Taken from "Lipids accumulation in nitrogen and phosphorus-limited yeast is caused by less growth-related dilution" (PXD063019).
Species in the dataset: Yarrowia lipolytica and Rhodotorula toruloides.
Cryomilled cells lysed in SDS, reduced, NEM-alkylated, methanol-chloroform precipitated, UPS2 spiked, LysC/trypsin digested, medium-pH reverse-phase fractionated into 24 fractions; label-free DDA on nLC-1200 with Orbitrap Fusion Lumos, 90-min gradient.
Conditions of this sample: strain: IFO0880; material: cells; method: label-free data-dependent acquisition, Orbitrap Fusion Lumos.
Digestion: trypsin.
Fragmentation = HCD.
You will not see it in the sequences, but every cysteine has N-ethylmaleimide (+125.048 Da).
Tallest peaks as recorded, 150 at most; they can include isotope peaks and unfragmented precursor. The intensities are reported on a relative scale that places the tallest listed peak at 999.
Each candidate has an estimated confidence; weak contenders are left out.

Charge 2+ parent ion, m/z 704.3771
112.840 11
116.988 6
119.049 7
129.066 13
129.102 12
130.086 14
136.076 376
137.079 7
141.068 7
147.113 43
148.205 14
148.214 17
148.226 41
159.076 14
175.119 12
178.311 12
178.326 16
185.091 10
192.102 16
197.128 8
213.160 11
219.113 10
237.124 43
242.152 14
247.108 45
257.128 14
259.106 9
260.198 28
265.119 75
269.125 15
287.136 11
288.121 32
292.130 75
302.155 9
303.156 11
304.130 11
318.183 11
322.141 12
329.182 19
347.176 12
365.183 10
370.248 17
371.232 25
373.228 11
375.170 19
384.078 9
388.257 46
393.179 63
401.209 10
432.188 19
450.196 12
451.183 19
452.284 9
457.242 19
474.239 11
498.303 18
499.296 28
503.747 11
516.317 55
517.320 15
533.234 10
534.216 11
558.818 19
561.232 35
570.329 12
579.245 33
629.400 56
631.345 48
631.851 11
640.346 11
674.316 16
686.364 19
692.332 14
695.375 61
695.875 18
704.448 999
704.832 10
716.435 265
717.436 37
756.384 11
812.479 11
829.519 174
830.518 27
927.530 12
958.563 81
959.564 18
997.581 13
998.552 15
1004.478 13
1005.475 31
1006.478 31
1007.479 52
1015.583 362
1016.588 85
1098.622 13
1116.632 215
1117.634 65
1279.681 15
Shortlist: {"GAYTGEISLQQLK": "near certain, 99%"}
Formula: C62H102N16O21
Monoisotopic mass: 1406.7405 Da
Mass error: -0.6 ppm
Intensity explained: 65%
Backbone bonds with an ion: 11 of 12
Neutral mass: 1406.740 Da
Termini: one end was not made by the enzyme
Order not fixed by the main ion series: G1-A2
Peak labels: 129.07 = b2 | 129.10 = y1-H2O | 130.09 = y1-NH3 | 136.08 = Y immonium | 137.08 = Y immonium isotope | 141.07 = internal TG-H2O | 147.11 = y1 | 159.08 = internal TG | 237.12 = internal YT-CO | 242.15 = internal LQ | 247.11 = internal YT-H2O | 257.13 = internal QQ | 260.20 = y2 | 265.12 = internal YT | 288.12 = internal TGE | 292.13 = b3 | 304.13 = internal YTG-H2O | 322.14 = internal YTG | 329.18 = internal SLQ | 365.18 = a4 | 370.25 = y3-H2O | 371.23 = y3-NH3 | 375.17 = b4-H2O | 388.26 = y3 | 393.18 = b4 | 432.19 = b5-H2O | 450.20 = b5 | 451.18 = internal YTGE | 457.24 = internal SLQQ | 498.30 = y4-H2O | 499.30 = y4-NH3 | 516.32 = y4 | 517.32 = y4 isotope | 558.82 = y10^2 | 561.23 = b6-H2O | 579.25 = b6 | 629.40 = y5 | 631.35 = y11-H2O^2 | 631.85 = y11-H2O^2 isotope | 640.35 = y11^2 | 674.32 = b7-H2O | 692.33 = b7 | 695.38 = prec-H2O^2 | 695.88 = prec-H2O^2 isotope | 716.44 = y6 | 717.44 = y6 isotope | 829.52 = y7 | 830.52 = y7 isotope | 958.56 = y8 | 959.56 = y8 isotope | 997.58 = y9-H2O | 998.55 = y9-NH3 | 1015.58 = y9 | 1016.59 = y9 isotope | 1098.62 = y10-H2O | 1116.63 = y10 | 1117.63 = y10 isotope